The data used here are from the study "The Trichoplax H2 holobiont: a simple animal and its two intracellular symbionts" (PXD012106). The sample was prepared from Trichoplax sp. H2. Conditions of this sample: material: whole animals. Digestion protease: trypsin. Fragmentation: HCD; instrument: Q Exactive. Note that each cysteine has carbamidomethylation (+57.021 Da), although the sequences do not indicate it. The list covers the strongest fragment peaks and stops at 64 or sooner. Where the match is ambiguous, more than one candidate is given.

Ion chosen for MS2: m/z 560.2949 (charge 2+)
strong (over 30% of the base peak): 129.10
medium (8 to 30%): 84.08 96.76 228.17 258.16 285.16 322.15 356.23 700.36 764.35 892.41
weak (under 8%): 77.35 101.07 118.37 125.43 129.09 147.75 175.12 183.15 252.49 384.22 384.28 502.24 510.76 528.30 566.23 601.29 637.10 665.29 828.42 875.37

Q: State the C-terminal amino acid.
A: R, arginine.

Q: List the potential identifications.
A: VKQVVEDM[+15.9949]R
Match confidence: confident, 99%

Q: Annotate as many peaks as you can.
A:
| m/z | ion |
|---|---|
| 322.15 | y2 |
| 228.17 | b2 |
| 84.08 | Imm-K-NH3 |
| 258.16 | y2-CH4SO |
| 356.23 | b3 |
| 892.41 | y7 |
| 764.35 | y6 |
| 700.36 | y6-CH4SO |
| 665.29 | y5 |
| 828.42 | y7-CH4SO |
| 528.30 | parent-CH4SO²⁺ |
| 601.29 | y5-CH4SO |
| 510.76 | y8²⁺ |
| 101.07 | Imm-Q |
| 566.23 | y4 |
| 175.12 | y1 |
| 502.24 | y8-NH3²⁺ |

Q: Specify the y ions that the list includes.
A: y1, y2, y4, y5, y6, y7 and y8.

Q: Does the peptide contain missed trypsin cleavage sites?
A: 1 missed, following K2.